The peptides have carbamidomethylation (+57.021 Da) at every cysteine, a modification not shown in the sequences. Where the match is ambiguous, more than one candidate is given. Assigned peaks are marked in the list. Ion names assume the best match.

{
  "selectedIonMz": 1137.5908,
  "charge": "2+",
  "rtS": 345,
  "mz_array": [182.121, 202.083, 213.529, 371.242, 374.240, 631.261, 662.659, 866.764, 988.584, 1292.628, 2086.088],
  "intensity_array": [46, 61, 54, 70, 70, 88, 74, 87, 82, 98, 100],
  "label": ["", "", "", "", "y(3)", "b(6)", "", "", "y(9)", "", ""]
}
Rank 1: DELSDAIDSNLILEASTINIK - 0.60
Precursor neutral mass: 2273.167 Da

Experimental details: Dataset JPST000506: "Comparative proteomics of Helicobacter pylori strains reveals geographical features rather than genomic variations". The sample: organism: Helicobacter pylori. The protein sample was treated with trypsin for digestion.